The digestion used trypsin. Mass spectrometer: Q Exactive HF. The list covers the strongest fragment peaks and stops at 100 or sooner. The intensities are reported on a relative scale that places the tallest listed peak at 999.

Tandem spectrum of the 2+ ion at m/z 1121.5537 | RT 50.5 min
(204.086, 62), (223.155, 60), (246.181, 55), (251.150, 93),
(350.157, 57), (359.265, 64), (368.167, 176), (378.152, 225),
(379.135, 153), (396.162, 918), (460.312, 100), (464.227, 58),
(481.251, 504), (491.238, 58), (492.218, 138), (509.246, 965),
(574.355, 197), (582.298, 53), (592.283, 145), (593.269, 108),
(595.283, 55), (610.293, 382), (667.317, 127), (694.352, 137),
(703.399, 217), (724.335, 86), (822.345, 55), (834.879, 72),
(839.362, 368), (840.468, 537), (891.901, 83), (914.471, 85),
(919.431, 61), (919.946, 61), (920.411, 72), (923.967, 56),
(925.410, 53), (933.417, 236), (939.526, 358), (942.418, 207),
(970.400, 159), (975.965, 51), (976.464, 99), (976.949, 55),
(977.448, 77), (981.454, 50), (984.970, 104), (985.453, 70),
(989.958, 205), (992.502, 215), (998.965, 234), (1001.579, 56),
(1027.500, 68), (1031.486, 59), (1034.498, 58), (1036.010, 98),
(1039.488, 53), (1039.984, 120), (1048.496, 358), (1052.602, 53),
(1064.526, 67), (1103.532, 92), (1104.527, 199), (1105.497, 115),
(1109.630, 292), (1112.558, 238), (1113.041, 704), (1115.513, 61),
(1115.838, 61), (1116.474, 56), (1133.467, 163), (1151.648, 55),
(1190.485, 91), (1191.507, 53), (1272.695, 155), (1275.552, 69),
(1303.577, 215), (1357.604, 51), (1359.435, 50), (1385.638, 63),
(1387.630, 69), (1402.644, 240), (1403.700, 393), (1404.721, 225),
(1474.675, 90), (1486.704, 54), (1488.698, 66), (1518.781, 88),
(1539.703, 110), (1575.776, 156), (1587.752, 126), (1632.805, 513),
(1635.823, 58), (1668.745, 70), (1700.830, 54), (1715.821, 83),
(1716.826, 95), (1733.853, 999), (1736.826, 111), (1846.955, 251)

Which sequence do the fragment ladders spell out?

With a charge of 2+, the precursor at m/z 1121.5537 amounts to 2241.093 Da as a neutral molecule.

The y series goes from the C-terminus, and its starting value is water plus a proton (19.018):
y2 246.181: +227.163 = maybe K + V; order not shown
y3 359.265: +113.084 = L/I
y4 460.312: +101.047 = T
y5 574.355: +114.043 = N
y6 703.399: +129.044 = E
y8 939.526: +236.127 = maybe H + V; order not shown
y9 1052.602: +113.076 = L/I
y10 1109.630: +57.028 = G
y11 1272.695: +163.065 = Y
y? 1575.776: +303.081 = unidentified residues
y? 1632.805: +57.029 = G
y? 1733.853: +101.048 = T
y? 1846.955: +113.102 = L/I
From the last y ion to the intact peptide (MH+): 395.15 = unidentified residues

b ions: N-terminus first, starting mass one proton (1.007):
b? 396.162: +395.155 = unidentified residues
b? 509.246: +113.084 = L/I
b? 610.293: +101.047 = T
b? 667.317: +57.024 = G
b? 724.335: +57.018 = G
b? 839.362: +115.027 = D
b? 970.400: +131.038 = M
b? 1133.467: +163.067 = Y
b? 1190.485: +57.018 = G
b? 1303.577: +113.092 = L/I
b? 1402.644: +99.067 = V
b? 1539.703: +137.059 = H
b? 1668.745: +129.042 = E

Result: <395.155>LTGGDMYGLVHENTL<227.163>, incomplete where a mass is shown. Any L could be I.

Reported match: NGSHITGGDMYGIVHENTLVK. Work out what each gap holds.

Gap 395.155 -> NGSH (395.155)
Gap 227.163 -> VK (227.163)
Total: 2241.085 Da calculated, 2241.093 Da from the precursor.

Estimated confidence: confident, 99%
Assigned peaks: int(HI-CO) 223.155; y2 246.181; int(HI) 251.150; y3 359.265; a4 368.167; b4-H2O 378.152; b4-NH3 379.135; b4 396.162; y4 460.312; a5 481.251; b5-H2O 491.238; b5-NH3 492.218; b5 509.246; y5 574.355; a6 582.298; b6-H2O 592.283; b6-NH3 593.269; b6 610.293; b7 667.317; y6 703.399; b8 724.335; b9-NH3 822.345; b16++ 834.879; b9 839.362; b17++ 891.901; y17++ 923.967; b18-H2O++ 933.417; y8 939.526; b18++ 942.418; b10 970.400; b19-H2O++ 989.958; y18++ 992.502; b19++ 998.965; y19-NH3++ 1027.500; y19++ 1036.010; b20-H2O++ 1039.488; b20-NH3++ 1039.984; b20++ 1048.496; y9 1052.602; y20++ 1064.526; y10 1109.630; precursor-NH3++ 1113.041; b11 1133.467; b12 1190.485; y11 1272.695; b13 1303.577; b14 1402.644; b15 1539.703; y14 1575.776; y15 1632.805; b16 1668.745; y16-H2O 1715.821; y16-NH3 1716.826; y16 1733.853; y17 1846.955